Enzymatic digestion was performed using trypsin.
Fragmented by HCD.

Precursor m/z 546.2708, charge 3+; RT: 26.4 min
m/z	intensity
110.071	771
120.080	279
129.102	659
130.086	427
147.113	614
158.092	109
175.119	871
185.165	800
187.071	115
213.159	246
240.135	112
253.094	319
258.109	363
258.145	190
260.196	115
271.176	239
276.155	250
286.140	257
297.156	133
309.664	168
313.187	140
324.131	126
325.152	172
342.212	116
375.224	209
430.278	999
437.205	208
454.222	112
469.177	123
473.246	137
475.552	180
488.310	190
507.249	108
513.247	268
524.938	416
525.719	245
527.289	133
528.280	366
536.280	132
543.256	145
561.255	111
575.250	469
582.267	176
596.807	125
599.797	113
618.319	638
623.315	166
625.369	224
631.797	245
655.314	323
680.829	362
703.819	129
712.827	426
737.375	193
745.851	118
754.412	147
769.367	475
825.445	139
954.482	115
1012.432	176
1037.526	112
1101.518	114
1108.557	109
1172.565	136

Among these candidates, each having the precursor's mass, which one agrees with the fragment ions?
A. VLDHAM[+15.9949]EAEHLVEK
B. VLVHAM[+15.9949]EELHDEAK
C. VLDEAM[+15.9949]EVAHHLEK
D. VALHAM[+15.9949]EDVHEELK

(A)
b and y ions matched: 20 for A, 5 for B, 7 for C and 5 for D.

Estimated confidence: firm
Annotated peaks: 110.071 = H immonium, 129.102 = y1-H2O, 130.086 = y1-NH3, 147.113 = y1, 185.165 = a2, 213.159 = b2, 253.094 = int(DH), 258.145 = y2-H2O, 276.155 = y2, 313.187 = y5++, 324.131 = int(DHA), 375.224 = y3, 475.552 = y12+++, 488.310 = y4, 513.247 = y13+++, 524.938 = p-CH4SO+++, 536.280 = b5, 575.250 = b10++, 623.315 = y11-CH4SO++, 625.369 = y5, 631.797 = b11++, 655.314 = y11++, 680.829 = y12-CH4SO++, 703.819 = y12-H2O++, 712.827 = y12++, 737.375 = y6-NH3, 745.851 = b13++, 754.412 = y6, 769.367 = y13++, 825.445 = y7, 954.482 = y8, 1012.432 = b9, 1037.526 = y9-CH4SO, 1101.518 = y9, 1108.557 = y10-CH4SO, 1172.565 = y10